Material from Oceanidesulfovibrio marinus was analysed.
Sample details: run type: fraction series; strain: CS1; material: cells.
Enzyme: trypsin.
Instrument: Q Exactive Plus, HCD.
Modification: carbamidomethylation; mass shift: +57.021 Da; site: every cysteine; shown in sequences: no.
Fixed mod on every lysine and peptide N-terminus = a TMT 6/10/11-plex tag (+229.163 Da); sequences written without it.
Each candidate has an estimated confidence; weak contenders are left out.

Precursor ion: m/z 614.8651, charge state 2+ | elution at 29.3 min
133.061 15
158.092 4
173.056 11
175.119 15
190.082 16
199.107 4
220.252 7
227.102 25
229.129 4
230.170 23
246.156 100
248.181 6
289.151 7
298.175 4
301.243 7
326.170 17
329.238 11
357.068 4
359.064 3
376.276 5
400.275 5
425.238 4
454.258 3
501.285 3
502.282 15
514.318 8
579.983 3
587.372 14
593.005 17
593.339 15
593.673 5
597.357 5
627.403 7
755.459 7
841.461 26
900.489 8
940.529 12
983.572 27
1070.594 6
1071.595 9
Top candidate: VANLQLDAR - very high, 99%
Modified residues: only the fixed ones | Calculated monoisotopic mass: 1227.7138 Da | Mass error: +1.5 ppm | Matched intensity: 47% | Bond coverage: 7 of 8
Fragment matches: 175.119 = y1; 246.156 = y2; 900.489 = y8; 329.238 = b1; 400.275 = b2; 514.318 = b3; 627.403 = b4; 755.459 = b5; 983.572 = b7; 158.092 = y1-NH3; 229.129 = y2-NH3; 301.243 = a1; 230.170 = tag ion